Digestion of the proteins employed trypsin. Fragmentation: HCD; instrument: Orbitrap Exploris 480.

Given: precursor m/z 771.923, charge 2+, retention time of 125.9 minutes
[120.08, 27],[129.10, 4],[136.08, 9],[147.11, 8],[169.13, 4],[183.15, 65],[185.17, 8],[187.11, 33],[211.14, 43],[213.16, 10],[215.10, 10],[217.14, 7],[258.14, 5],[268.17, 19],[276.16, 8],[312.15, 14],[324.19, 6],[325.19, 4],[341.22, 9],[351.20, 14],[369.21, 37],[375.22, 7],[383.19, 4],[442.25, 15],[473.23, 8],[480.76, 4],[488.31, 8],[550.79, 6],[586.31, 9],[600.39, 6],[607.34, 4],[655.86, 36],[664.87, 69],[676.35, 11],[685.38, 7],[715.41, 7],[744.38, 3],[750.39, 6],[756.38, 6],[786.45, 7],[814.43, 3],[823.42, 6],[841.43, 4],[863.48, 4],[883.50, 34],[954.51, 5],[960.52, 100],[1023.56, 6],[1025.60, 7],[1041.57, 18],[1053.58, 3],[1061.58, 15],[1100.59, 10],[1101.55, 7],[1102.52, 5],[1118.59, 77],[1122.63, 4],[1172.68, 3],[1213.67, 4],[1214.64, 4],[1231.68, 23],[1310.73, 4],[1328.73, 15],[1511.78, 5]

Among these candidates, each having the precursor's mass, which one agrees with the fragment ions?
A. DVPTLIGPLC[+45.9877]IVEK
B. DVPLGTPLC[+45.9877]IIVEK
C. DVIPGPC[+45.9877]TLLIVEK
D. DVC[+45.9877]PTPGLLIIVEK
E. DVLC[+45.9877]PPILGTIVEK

Choose B, DVPLGTPLC[+45.9877]IIVEK. Count of matched b and y ions: 10 for A, 15 for B, 9 for C, 7 for D and 7 for E.

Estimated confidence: almost certain, 99%
Explained peaks:
* 129.10 = y1-H2O
* 147.11 = y1
* 183.15 = int(PL-CO)
* 185.17 = int(IV-CO)
* 187.11 = a2
* 211.14 = int(PL)
* 213.16 = int(IV)
* 215.10 = b2
* 258.14 = y2-H2O
* 268.17 = int(PLG)
* 276.16 = y2
* 312.15 = b3
* 369.21 = int(PLGT)
* 375.22 = y3
* 473.23 = int(PLC[+45.9877]I)
* 480.76 = y8^2+
* 488.31 = y4
* 550.79 = y10-H2O^2+
* 586.31 = int(PLC[+45.9877]II)
* 607.34 = y11-H2O^2+
* 655.86 = y12-H2O^2+
* 664.87 = y12^2+
* 685.38 = int(PLC[+45.9877]IIV)
* 750.39 = y6
* 863.48 = y7
* 960.52 = y8
* 1061.58 = y9
* 1118.59 = y10
* 1213.67 = y11-H2O
* 1231.68 = y11
* 1310.73 = y12-H2O
* 1328.73 = y12